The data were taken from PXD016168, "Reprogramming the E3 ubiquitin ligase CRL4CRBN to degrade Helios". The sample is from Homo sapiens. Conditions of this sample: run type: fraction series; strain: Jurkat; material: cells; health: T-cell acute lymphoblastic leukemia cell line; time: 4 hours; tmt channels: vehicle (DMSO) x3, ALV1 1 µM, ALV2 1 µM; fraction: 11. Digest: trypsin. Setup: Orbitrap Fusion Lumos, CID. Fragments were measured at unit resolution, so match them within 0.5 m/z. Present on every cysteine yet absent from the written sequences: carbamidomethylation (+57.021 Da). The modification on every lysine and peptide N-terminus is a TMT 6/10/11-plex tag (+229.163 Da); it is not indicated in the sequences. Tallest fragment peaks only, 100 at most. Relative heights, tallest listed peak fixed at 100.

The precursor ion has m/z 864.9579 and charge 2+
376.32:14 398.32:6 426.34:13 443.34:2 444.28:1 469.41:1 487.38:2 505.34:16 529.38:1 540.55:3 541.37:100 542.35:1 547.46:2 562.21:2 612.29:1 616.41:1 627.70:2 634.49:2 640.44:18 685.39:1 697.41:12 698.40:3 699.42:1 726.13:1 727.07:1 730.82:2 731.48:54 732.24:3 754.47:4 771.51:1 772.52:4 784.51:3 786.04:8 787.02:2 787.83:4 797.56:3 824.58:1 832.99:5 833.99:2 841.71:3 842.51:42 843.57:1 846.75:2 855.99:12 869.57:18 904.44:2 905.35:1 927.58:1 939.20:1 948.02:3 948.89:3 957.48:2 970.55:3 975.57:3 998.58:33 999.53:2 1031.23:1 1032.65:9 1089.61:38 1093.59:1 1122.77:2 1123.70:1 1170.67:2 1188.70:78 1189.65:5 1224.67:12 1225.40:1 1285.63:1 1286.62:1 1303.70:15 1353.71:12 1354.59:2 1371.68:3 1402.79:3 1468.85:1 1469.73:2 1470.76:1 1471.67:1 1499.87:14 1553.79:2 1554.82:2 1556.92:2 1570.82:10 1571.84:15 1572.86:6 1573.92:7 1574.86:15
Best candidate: PVDVGGDEPEEK (prob. 99%)
Modifications: only the fixed ones
Intensity explained: 75%
Bond coverage: 10 of 11
Species: Homo sapiens
Precursor neutral mass: 1727.901 Da
Residues whose order the peaks leave open: P9-E10
Fragment annotation:
mz,ion
376.32,y1
398.32,a2
426.34,b2
505.34,y2
541.37,b3
542.35,b3 13C
640.44,b4
697.41,b5
698.40,b5 13C
731.48,y4
754.47,b6
842.51,y5-H2O
855.99,parent-H2O^2
869.57,b7
970.55,a8
975.57,y6
998.58,b8
999.53,b8 13C
1032.65,y7
1089.61,y8
1170.67,y9-H2O
1188.70,y9
1189.65,y9 13C
1224.67,b10
1303.70,y10
1353.71,b11
1354.59,b11 13C
1402.79,y11